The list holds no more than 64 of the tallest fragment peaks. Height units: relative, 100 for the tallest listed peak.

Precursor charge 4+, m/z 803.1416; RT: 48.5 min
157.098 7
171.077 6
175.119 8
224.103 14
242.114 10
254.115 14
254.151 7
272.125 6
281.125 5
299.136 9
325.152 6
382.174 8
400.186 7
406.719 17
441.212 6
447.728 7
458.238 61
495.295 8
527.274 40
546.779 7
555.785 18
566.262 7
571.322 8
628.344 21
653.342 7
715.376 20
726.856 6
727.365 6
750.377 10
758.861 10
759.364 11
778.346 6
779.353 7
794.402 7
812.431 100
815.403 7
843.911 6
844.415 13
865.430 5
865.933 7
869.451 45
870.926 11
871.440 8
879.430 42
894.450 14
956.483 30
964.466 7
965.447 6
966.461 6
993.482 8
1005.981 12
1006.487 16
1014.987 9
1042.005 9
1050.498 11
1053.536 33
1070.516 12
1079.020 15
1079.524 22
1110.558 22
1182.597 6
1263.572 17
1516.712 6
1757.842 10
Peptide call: GPSGPP[Oxidation]GPDGNKGEPGVLGAP[Oxidation]GTAGPSGPSGLPGER
Confidence: favoured
Fragment assignments: 812.431 -> y8, 458.238 -> y4, 869.451 -> y9, 879.430 -> b20^2+, 527.274 -> y11^2+, 1053.536 -> y11, 956.483 -> y10, 1079.524 -> b25^2+ isotope, 1110.558 -> y12, 628.344 -> y6, 715.376 -> y7, 555.785 -> y12^2+, 1263.572 -> b14, 406.719 -> y8^2+, 1006.487 -> b23-H2O^2+ isotope, 1079.020 -> b25^2+, 254.115 -> int(P[Oxidation]GT-H2O), 224.103 -> b3-H2O, 1070.516 -> b25-NH3^2+, 1005.981 -> b23-H2O^2+, 759.364 -> b17^2+ isotope, 870.926 -> b20-NH3^2+, 1050.498 -> b24^2+, 758.861 -> b17^2+, 1757.842 -> b20, 242.114 -> b3, 299.136 -> b4, 1042.005 -> b24-NH3^2+, 1014.987 -> b23^2+, 495.295 -> int(PGVLGA), 175.119 -> y1, 571.322 -> y5, 157.098 -> int(GV), 815.403 -> b18^2+, 566.262 -> b7, 254.151 -> int(PGV), 400.186 -> int(P[Oxidation]GTAG), 546.779 -> y12-H2O^2+, 964.466 -> b22^2+, 1516.712 -> b17, 171.077 -> int(P[Oxidation]G), 778.346 -> b9, 272.125 -> int(P[Oxidation]GT), 325.152 -> int(GPP[Oxidation]G), 727.365 -> y16^2+ isotope, 441.212 -> y4-NH3, 843.911 -> b19^2+, 726.856 -> y16^2+, 281.125 -> b4-H2O

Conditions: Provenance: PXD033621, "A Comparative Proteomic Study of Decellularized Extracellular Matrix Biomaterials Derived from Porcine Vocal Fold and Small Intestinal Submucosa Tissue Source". The sample under study is from Sus scrofa. Recorded for this sample: material: vocal fold; treatment: decellularized. Protein digestion was performed with trypsin. Instrument for these spectra: Orbitrap Fusion.